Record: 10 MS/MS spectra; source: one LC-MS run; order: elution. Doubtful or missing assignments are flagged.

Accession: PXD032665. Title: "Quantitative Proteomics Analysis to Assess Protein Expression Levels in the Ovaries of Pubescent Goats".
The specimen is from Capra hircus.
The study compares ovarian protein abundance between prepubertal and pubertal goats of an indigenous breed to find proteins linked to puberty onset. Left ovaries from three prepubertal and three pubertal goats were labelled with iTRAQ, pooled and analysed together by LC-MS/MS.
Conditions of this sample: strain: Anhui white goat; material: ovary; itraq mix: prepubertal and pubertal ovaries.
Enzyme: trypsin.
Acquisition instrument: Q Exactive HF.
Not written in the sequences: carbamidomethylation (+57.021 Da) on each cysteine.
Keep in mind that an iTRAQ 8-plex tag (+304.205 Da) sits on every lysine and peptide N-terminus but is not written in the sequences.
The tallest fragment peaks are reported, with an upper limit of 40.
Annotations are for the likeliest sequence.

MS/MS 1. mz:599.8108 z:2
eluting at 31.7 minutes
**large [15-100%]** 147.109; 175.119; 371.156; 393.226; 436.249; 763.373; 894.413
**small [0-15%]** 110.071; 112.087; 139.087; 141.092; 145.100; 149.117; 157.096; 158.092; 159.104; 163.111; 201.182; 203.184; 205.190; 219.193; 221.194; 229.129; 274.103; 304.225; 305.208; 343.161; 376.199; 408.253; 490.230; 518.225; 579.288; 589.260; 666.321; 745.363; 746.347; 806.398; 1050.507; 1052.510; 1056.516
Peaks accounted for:
763.373 y7
175.119 y1
436.249 b1
371.156 int(PSGE)
393.226 y3
746.347 y7-NH3
408.253 a1
666.321 y6
158.092 y1-NH3
579.288 y5
229.129 y2-NH3
518.225 int(PSGEF)
745.363 y7-H2O
376.199 y3-NH3
806.398 b5
112.087 imm. R-NH3
589.260 int(PSGEFA)
274.103 int(SGE)
Top candidate: MPSGEFAR (0.99)
Mods: only the fixed ones
Bond coverage: 5 of 7
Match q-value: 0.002

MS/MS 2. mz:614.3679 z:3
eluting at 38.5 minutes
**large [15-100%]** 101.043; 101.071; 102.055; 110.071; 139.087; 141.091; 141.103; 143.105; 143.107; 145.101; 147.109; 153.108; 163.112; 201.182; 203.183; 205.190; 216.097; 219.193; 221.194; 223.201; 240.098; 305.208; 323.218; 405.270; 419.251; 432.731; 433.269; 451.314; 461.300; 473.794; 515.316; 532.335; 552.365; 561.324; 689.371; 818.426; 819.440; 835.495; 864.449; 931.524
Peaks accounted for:
451.314 y1
101.071 imm. Q
532.335 b2
515.316 b2-NH3
864.449 b5
419.251 b1
Top candidate: NLM[+15.9949]NAVVQTVK (0.90)
Mods: oxidation on M3
Bond coverage: 4 of 10
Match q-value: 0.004

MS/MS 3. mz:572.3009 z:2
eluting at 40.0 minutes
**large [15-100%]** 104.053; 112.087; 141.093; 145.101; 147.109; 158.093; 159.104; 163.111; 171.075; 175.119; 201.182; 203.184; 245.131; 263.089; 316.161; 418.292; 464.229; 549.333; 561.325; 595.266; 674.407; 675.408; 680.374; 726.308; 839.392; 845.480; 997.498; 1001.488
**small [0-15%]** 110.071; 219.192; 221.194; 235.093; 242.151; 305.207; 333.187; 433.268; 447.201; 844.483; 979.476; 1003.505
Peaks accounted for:
175.119 y1
726.308 y6
104.053 imm. M
418.292 b1
549.333 b2
595.266 y5
158.093 y1-NH3
464.229 y4
316.161 y3-NH3
680.374 b3
112.087 imm. R-NH3
333.187 y3
447.201 y4-NH3
Top candidate: IMMMGTR (0.98)
Mods: only the fixed ones
Bond coverage: 5 of 6
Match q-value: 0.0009

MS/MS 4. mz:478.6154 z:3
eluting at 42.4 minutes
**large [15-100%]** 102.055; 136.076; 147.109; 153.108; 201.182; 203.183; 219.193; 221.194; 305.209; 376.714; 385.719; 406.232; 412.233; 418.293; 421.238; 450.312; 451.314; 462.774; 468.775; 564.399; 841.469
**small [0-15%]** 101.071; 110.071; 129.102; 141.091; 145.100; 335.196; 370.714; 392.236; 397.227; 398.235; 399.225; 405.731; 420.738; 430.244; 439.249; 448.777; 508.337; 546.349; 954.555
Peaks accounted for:
385.719 y7-NH3^2
418.293 b1
101.071 imm. Q
546.349 b2
Top candidate: LQTLNLTGNR (0.60)

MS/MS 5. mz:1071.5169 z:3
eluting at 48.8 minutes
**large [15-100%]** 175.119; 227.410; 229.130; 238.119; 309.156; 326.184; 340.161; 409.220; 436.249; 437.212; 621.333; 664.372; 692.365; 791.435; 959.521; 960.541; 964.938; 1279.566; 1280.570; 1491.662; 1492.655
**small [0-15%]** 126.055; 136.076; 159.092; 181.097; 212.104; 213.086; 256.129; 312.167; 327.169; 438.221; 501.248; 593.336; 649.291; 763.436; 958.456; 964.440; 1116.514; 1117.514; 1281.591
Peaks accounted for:
791.435 b5
692.365 b4
1492.655 y12 M+1
621.333 b3
437.212 int(PPGGQ)
1491.662 y12
436.249 b1
959.521 b7
964.938 y17^2 M+1
340.161 int(PGGQ)
1280.570 y10 M+1
175.119 y1
238.119 int(PTG-H2O)
1279.566 y10
664.372 a4
309.156 int(PPGG)
212.104 int(PGG)
964.440 y17^2
327.169 int(APTG)
1117.514 y9 M+1
136.076 imm. Y
501.248 y3
1116.514 y9
958.456 y7
256.129 int(PTG)
593.336 a3
213.086 int(PD)
159.092 imm. W
Top candidate: MGQAVPAPTGAPPGGQPDYSAAWAEYYR (0.90)
Mods: only the fixed ones
Bond coverage: 12 of 27
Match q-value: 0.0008

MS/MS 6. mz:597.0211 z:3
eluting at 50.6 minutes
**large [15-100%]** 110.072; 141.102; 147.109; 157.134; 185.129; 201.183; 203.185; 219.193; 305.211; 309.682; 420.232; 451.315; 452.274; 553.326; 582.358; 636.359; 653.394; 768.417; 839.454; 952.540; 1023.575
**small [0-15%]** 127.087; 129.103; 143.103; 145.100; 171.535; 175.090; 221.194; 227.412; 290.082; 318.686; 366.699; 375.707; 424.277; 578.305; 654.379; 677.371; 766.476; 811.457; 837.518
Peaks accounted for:
839.454 b5
451.315 y1
768.417 b4
582.358 y2
452.274 b1
653.394 y3
157.134 int(AI-CO)
952.540 b6
1023.575 b7
185.129 int(AI)
553.326 b2
305.211 whole tag
636.359 b3-H2O
811.457 a5
837.518 y5
318.686 y3-NH3^2
654.379 b3
766.476 y4
Top candidate: FTTNAIALAMK (0.99)
Mods: only the fixed ones
Bond coverage: 10 of 10
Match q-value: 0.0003

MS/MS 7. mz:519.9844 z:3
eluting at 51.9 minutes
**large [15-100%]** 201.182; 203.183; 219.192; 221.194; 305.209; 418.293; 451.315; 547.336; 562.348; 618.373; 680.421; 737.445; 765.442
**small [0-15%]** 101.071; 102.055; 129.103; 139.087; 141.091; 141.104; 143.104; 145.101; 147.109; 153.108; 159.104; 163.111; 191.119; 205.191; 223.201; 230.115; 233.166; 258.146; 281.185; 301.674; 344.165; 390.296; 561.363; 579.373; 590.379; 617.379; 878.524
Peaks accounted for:
618.373 b3
547.336 b2
451.315 y1
765.442 b4
418.293 b1
737.445 a4
305.209 whole tag
562.348 y2-NH3
680.421 y3
590.379 a3
579.373 y2
102.055 imm. E
101.071 imm. Q
390.296 a1
561.363 y2-H2O
878.524 b5
Top candidate: LEAFLTQK (0.99)
Mods: only the fixed ones
Bond coverage: 7 of 7
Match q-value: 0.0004

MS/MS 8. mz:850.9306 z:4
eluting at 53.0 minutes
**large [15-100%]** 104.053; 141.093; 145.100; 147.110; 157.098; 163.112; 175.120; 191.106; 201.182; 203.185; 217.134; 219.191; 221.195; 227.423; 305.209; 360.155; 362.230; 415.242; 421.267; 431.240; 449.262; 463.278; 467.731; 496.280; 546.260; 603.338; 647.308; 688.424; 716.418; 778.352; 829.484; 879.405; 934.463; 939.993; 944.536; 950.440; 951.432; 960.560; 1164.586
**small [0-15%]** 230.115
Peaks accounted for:
603.338 b4
449.262 b2
431.240 y3
944.536 b7
950.440 y8
647.308 y5
879.405 y7
716.418 b5
934.463 int(PCEKD)
362.230 b1
778.352 y6
175.120 y1
421.267 a2
360.155 int(DPF)
1164.586 y10
496.280 int(PGLLD)
104.053 imm. M
546.260 y4
Top candidate: GSPGLLDPCEKDPFDTLATMTDQQR (0.99)
Mods: only the fixed ones
Bond coverage: 13 of 24
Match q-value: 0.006

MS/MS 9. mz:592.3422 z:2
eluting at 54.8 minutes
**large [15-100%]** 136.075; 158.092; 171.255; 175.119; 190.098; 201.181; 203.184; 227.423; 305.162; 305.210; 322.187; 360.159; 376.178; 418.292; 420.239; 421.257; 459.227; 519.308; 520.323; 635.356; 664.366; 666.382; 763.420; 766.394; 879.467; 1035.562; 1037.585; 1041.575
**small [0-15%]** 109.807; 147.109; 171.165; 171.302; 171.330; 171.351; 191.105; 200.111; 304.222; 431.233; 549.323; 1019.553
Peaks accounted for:
520.323 y4
175.119 y1
664.366 b3
418.292 b1
766.394 y6
635.356 y5
305.162 y2-NH3
322.187 y2
158.092 y1-NH3
421.257 y3
763.420 b4
305.210 whole tag
Top candidate: IMDVVFR (0.99)
Mods: only the fixed ones
Bond coverage: 6 of 6
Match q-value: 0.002

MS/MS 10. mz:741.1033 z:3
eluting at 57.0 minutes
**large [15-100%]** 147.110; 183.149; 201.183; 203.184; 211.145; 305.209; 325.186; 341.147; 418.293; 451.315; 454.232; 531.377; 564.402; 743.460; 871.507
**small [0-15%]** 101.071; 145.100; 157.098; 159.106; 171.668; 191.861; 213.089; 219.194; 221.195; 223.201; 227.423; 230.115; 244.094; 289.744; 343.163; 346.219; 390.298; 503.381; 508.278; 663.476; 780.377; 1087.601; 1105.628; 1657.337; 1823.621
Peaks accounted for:
531.377 b2
418.293 b1
451.315 y1
564.402 y2
871.507 b5
183.149 int(LP-CO)
743.460 b4
305.209 whole tag
325.186 int(PLN)
211.145 int(LP)
663.476 y3
244.094 int(DQ)
503.381 a2
101.071 imm. Q
390.298 a1
1087.601 b7-H2O
343.163 int(NEV)
1105.628 b7
Top candidate: ILPDQFSPLNEVLK (0.99)
Mods: only the fixed ones
Bond coverage: 8 of 13
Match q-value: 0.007